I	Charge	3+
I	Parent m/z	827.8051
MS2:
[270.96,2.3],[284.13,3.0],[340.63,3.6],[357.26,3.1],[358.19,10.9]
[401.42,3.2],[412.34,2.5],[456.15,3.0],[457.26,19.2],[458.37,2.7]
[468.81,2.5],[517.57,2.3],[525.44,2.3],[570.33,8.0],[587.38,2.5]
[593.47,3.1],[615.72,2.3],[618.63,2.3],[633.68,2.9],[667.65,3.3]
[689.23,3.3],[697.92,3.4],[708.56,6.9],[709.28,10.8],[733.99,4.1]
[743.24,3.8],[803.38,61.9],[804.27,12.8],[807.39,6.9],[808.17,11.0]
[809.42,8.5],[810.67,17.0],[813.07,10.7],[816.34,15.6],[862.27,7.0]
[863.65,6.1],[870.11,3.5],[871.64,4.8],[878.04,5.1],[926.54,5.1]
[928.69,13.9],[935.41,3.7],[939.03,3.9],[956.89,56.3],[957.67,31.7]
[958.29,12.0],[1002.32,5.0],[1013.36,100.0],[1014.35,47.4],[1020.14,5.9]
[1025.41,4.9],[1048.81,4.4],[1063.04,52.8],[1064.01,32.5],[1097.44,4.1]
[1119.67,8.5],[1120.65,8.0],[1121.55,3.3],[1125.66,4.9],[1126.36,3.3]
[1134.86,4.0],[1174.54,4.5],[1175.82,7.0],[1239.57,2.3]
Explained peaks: 871.64 -> y15^2, 956.89 -> y17^2 +GL, 1013.36 -> y18^2 +L, 1063.04 -> y19^2 +V, 1119.67 -> y20^2 +N, 358.19 -> b2 +[Carbamidomethyl]-WN, 457.26 -> b3 +V, 570.33 -> b4 +L, 458.37 -> b3 iso1
Sequence: [Carbamidomethyl]-WNVLGLQGALLTHFLQPIYLK
Confidence: possible, 40%
Observed mass: 2480.393 Da

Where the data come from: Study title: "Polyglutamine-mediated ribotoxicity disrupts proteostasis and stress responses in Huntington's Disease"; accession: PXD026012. The study covers Homo sapiens and Mus musculus. Sample details: method: CID, ion trap MS/MS peak list (MaxQuant). Protein cleavage by trypsin. MS2 resolution: low (0.5 m/z tolerance).